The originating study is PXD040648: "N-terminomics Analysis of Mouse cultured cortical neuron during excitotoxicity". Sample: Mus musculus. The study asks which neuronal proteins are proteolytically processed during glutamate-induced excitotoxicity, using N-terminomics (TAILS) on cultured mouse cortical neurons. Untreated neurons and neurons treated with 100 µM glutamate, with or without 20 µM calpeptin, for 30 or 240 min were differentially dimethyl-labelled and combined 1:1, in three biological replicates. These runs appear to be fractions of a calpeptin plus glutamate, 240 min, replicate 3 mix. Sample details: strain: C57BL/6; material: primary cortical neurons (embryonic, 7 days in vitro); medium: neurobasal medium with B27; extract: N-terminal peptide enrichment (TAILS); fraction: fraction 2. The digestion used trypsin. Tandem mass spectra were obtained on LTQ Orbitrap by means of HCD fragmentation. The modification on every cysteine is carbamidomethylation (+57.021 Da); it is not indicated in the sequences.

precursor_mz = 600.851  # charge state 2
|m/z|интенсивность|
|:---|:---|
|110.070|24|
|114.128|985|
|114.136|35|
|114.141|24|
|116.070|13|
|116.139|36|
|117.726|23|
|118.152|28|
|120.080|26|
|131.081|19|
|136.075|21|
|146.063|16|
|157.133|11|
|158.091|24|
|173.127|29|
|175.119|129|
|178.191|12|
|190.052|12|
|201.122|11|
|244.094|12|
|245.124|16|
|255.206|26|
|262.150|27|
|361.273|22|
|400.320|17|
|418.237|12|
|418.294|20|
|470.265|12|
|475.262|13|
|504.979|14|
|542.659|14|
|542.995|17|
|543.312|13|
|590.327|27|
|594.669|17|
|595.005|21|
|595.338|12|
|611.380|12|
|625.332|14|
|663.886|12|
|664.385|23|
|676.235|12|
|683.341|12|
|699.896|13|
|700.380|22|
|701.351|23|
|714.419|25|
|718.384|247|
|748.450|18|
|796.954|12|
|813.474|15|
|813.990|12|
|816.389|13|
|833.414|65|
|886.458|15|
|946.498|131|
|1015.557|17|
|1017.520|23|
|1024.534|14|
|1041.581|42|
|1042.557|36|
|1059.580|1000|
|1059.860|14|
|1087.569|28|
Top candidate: [Dimethyl]-ILLDQATGVSR [90%]
Mods: dimethylation on the N-terminus
Molecular formula: C52H93N15O17
Calculated monoisotopic mass: 1199.6874 Da
Intensity explained: 78%
Bond coverage: 8 of 10
Precursor neutral mass: 1199.687 Da
Residues whose order the peaks leave open: A6-T7, G8-V9
Peak annotations: a1 = 114.128, y1-NH3 = 158.091, y1 = 175.119, internal DQ = 244.094, y2-NH3 = 245.124, b2 = 255.206, y2 = 262.150, y4 = 418.237, internal LLDQ = 470.265, y6 = 590.327, b5 = 611.380, y7-H2O = 700.380, y7-NH3 = 701.351, y7 = 718.384, y8-NH3 = 816.389, y8 = 833.414, y9 = 946.498, y10-H2O = 1041.581, y10-NH3 = 1042.557, y10 = 1059.580